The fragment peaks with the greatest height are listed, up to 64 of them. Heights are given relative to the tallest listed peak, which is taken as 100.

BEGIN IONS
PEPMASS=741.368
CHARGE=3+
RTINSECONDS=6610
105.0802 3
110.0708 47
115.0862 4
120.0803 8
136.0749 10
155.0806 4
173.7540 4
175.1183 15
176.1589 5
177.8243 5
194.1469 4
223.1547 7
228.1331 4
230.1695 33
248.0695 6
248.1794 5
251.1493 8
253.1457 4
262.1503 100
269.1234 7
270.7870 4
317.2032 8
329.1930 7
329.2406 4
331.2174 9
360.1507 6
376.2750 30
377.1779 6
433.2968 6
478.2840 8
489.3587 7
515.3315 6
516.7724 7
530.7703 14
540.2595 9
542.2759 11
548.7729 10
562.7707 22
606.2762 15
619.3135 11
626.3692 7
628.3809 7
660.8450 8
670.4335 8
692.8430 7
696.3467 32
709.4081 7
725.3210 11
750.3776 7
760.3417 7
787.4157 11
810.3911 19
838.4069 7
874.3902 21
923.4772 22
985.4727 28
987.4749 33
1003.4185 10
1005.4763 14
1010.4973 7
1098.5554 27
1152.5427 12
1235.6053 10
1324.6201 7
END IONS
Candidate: [TMT6plex]-DM[Oxidation]NPGNLHLFINAYN[Deamidated]SR
How sure: secure
Chemical formula: C94[13C]4H149N26[15N]O30S; Calculated monoisotopic mass: 2221.0789 Da; Bond coverage: 11 of 16; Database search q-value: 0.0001; Protein: N-myc downstream-regulated gene 1 protein (NDRG1, A0ABI7WCY6); Order taken from the database: D1-N3, P4-G5, N12-Y14
Fragment annotation: y2 at 262.1503, imm. H at 110.0708, cleaved tag at 230.1695, b7 at 987.4749, b5-CH4SO at 696.3467, y8 at 985.4727, y9 at 1098.5554, b7-CH4SO at 923.4772, b8²⁺ at 562.7707, b6 at 874.3902, b6-CH4SO at 810.3911, b3 at 606.2762, y1 at 175.1183, b3-CH4SO at 542.2759, b9²⁺ at 619.3135, y6 at 725.3210, imm. Y at 136.0749, y10 at 1235.6053, imm. F at 120.0803, internal LH at 251.1493, a1 at 317.2032, b5 at 760.3417, internal LH-CO at 223.1547, y7 at 838.4069, b10²⁺ at 692.8430, internal NPG at 269.1234, y3-NH3 at 360.1507, y3 at 377.1779, internal NL at 228.1331, internal PG at 155.0806

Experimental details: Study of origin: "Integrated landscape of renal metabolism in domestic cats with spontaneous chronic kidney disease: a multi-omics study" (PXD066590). Material from Felis catus was analysed. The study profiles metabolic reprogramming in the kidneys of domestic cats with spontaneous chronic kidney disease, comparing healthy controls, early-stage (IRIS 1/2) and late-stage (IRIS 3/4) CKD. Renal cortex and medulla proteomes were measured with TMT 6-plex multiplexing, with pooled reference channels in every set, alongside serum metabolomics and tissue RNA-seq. The sample: material: kidney cortex. Digestion enzyme: trypsin. Acquired on Orbitrap Fusion Lumos.